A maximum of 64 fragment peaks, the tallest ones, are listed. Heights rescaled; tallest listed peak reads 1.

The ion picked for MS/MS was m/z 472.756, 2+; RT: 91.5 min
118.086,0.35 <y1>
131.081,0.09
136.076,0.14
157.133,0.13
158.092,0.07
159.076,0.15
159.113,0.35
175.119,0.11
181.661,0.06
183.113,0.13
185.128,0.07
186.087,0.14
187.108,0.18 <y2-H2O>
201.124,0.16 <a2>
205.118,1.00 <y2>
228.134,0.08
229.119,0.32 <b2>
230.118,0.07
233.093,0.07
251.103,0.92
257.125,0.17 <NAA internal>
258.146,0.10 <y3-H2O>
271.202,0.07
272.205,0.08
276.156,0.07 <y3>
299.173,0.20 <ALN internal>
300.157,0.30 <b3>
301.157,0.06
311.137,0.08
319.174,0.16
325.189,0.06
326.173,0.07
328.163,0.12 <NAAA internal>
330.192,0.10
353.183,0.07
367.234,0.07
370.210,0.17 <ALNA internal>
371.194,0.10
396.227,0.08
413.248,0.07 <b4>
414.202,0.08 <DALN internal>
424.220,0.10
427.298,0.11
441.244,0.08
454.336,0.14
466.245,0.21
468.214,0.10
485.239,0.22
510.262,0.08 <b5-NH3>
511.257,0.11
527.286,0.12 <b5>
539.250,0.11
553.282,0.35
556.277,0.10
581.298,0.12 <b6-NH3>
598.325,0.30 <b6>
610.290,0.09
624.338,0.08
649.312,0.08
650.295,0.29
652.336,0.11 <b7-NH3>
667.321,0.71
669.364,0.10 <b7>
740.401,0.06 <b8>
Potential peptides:
1. LDALNAAASV - very high, 99%
Calculated mass: 943.4975 Da
Explained intensity: 39%
Protein: Uncharacterized protein (Rv1894c, O07738)
Organism: Mycobacterium tuberculosis
Observed mass: 943.497 Da

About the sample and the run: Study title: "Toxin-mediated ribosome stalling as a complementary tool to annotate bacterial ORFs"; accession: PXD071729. Sampled organism(s): Mycobacterium tuberculosis H37Rv. For digestion, trypsin was used. Measurements were performed with Orbitrap Eclipse as the instrument.